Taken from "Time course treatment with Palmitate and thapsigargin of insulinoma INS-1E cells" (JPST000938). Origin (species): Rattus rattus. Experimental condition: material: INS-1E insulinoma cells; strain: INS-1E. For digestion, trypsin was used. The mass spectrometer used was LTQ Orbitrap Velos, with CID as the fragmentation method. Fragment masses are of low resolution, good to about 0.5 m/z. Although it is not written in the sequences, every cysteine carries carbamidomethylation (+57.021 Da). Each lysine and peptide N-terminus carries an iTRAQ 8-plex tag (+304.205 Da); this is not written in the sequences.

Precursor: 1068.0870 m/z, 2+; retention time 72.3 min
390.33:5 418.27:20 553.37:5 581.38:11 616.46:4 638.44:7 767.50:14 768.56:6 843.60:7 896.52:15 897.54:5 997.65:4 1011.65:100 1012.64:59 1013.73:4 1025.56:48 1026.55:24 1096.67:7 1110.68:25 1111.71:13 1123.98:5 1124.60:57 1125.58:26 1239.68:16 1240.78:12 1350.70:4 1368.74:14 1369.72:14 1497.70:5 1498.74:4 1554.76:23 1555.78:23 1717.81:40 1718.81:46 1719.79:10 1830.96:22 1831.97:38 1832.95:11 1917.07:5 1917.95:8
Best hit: LYGEEEVPAGGIITGIGR (confidence 0.99)
Mods: only the fixed ones
Monoisotopic mass: 2134.1577 Da
Precursor error: +0.8 ppm
Cleavages seen: 9 of 17
Protein match: Methylcrotonoyl-CoA carboxylase beta chain, mitochondrial (Mccc2, Q5XIT9)
Marked peaks: y11 at 1011.65, y11 M+1 at 1012.64, b7 at 1124.60, b6 at 1025.56, y17 M+1 at 1718.81, y17 at 1717.81, b7 M+1 at 1125.58, y12 at 1110.68, b6 M+1 at 1026.55, y16 at 1554.76, y16 M+1 at 1555.78, b1 at 418.27, y13 at 1239.68, b5 at 896.52, y14 at 1368.74, y14 M+1 at 1369.72, b4 at 767.50, y12 M+1 at 1111.71, y13 M+1 at 1240.78, b2 at 581.38, a7 at 1096.67, b3 at 638.44, y9 at 843.60, a1 at 390.33, a2 at 553.37, y15 at 1497.70, y15 M+1 at 1498.74, y6 at 616.46, a6 at 997.65, y14-H2O at 1350.70